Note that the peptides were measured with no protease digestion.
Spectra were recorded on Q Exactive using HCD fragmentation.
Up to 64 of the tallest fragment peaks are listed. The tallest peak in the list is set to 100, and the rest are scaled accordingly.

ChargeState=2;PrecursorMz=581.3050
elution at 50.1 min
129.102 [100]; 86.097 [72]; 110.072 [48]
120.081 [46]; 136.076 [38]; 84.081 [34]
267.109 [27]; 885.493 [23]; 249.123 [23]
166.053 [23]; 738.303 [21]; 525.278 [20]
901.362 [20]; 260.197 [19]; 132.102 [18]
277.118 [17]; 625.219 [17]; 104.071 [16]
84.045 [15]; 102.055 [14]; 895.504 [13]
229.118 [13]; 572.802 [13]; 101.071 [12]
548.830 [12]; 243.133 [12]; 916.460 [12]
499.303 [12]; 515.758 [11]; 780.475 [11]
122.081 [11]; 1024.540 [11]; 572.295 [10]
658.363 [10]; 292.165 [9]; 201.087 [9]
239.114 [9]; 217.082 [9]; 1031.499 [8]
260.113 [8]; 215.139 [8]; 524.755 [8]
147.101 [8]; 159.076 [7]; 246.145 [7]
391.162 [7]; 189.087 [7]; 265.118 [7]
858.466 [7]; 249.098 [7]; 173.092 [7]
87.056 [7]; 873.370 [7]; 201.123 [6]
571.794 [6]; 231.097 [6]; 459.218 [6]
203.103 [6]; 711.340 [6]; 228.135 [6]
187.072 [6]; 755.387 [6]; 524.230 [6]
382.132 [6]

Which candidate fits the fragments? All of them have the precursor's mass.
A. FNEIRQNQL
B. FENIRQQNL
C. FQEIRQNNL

The answer is FENIRQQNL, option B. A count of matched b and y ions gives 4 for A, 8 for B and 4 for C.

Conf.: 0.99
Annotated peaks: Imm-L/I (86.097), Imm-F (120.081), y7 (885.493), a2 (249.123), y1 (132.102), b2 (277.118), Imm-E-18 (84.045), Imm-E (102.055), y2-17 (229.118), Imm-Q (101.071), b7 (916.460), b8^2 (515.758), prec-18^2 (572.295), y5 (658.363), y2 (246.145), b3 (391.162), Imm-N (87.056), y2-18 (228.135)